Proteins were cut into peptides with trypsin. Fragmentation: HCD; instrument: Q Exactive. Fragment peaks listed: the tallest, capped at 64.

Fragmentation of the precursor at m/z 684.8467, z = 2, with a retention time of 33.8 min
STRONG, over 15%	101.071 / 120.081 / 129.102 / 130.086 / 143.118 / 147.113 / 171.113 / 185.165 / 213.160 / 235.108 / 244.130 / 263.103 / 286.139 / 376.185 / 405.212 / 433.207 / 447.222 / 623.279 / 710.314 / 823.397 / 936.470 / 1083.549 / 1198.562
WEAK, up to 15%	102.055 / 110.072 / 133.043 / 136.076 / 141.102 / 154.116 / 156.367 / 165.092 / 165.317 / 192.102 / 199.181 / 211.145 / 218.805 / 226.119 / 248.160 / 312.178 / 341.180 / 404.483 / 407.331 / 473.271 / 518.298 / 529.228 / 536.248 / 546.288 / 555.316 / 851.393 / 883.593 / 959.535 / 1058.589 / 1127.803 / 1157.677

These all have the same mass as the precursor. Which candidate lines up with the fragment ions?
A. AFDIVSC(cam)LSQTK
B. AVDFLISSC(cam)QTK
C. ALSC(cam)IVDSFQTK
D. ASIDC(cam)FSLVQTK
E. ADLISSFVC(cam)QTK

Choice B (AVDFLISSC(cam)QTK). The number of matched b and y ions is 5 for A, 13 for B, 2 for C, 2 for D and 3 for E.

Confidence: near certain
Annotated peaks: y6+ 710.314, y7+ 823.397, b3+ 286.139, a2+ 143.118, y1-H2O+ 129.102, b2+ 171.113, imm F 120.081, y8+ 936.470, y10+ 1198.562, y5+ 623.279, int(DF) 263.103, y1+ 147.113, int(DF-CO) 235.108, b4+ 433.207, a4+ 405.212, int(DFL) 376.185, y1-NH3+ 130.086, y9+ 1083.549, imm Q 101.071, y4+ 536.248, a5+ 518.298, imm C(cam) 133.043, b5+ 546.288, y2+ 248.160